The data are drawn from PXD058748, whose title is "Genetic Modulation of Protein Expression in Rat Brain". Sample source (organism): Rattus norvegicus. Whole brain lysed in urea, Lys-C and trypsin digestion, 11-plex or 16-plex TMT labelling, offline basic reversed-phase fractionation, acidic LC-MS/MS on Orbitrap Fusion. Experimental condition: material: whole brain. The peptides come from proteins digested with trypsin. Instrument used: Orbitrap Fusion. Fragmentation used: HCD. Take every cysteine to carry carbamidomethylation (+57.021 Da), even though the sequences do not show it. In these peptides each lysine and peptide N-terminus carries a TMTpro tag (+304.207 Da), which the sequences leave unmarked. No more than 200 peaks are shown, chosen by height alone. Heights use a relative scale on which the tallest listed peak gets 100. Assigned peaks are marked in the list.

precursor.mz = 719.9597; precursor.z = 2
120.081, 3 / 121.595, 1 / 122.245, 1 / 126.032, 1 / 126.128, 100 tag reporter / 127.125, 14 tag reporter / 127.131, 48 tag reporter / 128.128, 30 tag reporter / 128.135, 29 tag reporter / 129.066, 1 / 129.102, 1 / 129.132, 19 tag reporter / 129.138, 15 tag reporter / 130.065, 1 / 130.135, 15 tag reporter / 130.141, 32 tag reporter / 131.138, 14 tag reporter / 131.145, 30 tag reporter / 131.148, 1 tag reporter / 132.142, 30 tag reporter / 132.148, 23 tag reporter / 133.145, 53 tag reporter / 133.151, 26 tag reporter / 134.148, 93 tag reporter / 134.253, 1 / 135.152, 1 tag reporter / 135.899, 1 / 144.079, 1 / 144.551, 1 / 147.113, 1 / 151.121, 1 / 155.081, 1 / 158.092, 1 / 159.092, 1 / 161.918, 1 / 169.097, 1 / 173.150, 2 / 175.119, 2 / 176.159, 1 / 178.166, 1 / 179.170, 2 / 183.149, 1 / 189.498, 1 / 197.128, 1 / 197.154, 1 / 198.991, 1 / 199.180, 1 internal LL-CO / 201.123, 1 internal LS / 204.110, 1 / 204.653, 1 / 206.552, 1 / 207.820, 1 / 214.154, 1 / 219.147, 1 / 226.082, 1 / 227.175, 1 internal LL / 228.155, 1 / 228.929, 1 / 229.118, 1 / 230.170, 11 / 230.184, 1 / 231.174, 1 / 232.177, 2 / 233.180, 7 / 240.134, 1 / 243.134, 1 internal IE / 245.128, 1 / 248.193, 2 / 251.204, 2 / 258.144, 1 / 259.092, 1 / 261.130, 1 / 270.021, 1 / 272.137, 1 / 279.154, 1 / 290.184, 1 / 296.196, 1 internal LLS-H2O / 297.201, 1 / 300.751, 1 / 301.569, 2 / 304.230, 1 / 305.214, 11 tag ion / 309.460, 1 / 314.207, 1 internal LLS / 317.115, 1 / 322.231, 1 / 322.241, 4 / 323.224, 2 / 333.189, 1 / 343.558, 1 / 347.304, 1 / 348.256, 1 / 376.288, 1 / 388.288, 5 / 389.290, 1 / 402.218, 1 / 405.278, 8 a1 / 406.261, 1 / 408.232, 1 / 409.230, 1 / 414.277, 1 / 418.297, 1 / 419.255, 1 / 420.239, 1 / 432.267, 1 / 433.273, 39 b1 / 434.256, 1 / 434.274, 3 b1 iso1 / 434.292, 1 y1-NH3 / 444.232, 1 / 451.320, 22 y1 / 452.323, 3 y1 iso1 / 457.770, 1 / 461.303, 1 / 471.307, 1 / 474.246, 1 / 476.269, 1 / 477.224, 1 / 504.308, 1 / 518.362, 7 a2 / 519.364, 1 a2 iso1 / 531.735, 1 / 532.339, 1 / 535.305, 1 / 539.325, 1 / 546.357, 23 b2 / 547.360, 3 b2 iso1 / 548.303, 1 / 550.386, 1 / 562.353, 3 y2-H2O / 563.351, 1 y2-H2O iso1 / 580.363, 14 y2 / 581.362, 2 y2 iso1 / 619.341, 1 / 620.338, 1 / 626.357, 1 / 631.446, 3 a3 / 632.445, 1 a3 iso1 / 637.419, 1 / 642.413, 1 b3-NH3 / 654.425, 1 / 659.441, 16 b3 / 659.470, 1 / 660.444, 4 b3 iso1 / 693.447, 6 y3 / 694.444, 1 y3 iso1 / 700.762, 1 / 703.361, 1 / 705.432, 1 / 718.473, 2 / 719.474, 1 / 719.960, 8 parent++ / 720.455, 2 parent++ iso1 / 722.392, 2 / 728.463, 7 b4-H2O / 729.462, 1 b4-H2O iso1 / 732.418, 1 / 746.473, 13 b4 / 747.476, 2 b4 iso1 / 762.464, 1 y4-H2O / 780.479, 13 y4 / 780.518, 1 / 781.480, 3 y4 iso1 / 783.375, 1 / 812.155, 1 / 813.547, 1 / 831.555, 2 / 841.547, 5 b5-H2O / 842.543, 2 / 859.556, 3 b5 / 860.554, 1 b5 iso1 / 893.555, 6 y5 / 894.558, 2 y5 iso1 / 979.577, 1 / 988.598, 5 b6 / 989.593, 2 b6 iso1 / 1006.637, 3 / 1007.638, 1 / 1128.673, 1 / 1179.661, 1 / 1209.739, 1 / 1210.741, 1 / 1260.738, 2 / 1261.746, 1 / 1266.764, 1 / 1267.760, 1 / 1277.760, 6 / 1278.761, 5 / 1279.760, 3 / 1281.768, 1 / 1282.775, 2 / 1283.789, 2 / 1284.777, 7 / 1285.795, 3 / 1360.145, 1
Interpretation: QLLSIEK - toss-up; else QLLSLEK - toss-up
Mass alone cannot separate the I and L versions.
Measured neutral mass: 1437.905 Da